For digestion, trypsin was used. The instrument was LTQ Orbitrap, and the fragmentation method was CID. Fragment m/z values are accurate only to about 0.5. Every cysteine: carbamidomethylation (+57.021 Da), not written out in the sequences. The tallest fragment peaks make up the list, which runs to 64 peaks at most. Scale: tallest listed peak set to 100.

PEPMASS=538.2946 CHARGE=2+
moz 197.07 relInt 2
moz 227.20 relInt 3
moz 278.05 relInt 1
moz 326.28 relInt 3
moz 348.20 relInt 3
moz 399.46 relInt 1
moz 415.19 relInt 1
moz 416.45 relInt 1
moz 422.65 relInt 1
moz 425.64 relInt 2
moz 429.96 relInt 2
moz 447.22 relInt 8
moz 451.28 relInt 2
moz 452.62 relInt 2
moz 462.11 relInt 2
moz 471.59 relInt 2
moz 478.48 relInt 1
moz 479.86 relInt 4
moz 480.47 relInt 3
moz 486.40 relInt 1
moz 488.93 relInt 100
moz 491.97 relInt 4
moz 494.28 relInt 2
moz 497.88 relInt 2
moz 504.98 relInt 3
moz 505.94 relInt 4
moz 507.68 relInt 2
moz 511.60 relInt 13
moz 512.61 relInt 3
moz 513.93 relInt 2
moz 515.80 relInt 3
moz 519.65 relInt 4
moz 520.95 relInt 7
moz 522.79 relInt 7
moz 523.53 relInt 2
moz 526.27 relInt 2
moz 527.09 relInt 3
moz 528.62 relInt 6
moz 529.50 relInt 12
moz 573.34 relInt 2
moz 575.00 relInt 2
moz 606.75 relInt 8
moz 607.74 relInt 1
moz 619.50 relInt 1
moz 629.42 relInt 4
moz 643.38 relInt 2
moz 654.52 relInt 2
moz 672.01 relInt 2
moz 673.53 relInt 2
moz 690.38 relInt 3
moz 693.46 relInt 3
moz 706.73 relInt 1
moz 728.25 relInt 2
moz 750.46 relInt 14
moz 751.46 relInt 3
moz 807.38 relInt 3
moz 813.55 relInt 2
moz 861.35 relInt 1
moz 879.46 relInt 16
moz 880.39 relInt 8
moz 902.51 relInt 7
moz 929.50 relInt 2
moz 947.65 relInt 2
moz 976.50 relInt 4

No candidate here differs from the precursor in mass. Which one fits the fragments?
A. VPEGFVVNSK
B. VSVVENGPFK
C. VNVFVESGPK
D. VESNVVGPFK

VPEGFVVNSK, choice A. Count the b and y ions that match: 12 for A, 4 for B, 3 for C and 5 for D.

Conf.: very high
Identified fragments: 348.20 y3; 447.22 y4; 693.46 y6; 750.46 y7; 879.46 y8; 976.50 y9; 488.93 y9 2+; 326.28 b3; 629.42 b6; 529.50 precursor-H2O 2+; 751.46 y7 isotope; 880.39 y8 isotope